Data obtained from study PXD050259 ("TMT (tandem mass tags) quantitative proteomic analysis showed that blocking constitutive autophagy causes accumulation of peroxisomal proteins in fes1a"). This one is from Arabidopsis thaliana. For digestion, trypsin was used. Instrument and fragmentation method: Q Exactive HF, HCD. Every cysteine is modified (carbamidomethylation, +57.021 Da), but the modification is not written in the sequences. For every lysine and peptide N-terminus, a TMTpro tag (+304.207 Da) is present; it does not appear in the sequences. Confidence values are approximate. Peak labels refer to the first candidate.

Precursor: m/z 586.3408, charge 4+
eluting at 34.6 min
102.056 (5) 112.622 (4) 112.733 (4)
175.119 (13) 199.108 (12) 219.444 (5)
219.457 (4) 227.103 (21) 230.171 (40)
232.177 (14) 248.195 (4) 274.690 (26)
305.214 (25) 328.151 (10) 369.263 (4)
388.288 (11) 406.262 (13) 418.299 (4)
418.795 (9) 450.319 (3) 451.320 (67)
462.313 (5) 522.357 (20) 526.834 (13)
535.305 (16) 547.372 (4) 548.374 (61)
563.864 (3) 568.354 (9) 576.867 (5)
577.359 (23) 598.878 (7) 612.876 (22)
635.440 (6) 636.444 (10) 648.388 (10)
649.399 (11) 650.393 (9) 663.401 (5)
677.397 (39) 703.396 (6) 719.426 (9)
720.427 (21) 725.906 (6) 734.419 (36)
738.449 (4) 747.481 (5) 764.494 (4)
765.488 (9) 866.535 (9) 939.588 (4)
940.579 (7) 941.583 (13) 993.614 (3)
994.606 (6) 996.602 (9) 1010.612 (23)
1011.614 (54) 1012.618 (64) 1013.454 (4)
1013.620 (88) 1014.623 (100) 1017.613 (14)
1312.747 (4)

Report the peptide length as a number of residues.
13 residues.

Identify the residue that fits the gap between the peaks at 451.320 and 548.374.
The interval measures 97.054 and matches proline (P), residue mass 97.053.

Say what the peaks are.
m/z 451.320: y1 +K
m/z 548.374: y2 +P
m/z 274.690: y2++
m/z 369.263: b1++ +K
m/z 418.795: b2++ +V
m/z 462.313: b3++ +S
m/z 526.834: b4++ +E
m/z 577.359: b5++ +T
m/z 612.876: b6++ +A
m/z 677.397: b7++ +E
m/z 734.419: b8++ +N
m/z 568.354: b5-H2O++
m/z 725.906: b8-NH3++
m/z 328.151: internal PET
m/z 102.056: imm(E)
m/z 305.214: cleaved tag

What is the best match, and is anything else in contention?
#1 KVSETAENPETPK, 99%

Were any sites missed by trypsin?
1, on the C-terminal side of K1.

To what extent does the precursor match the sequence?
The calculated value is m/z 586.3400, and the resulting error is +1.3 ppm.

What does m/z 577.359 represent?
The peak at m/z 577.359 belongs to b5++, i.e. the first 5 residues (KVSET), charge 2+.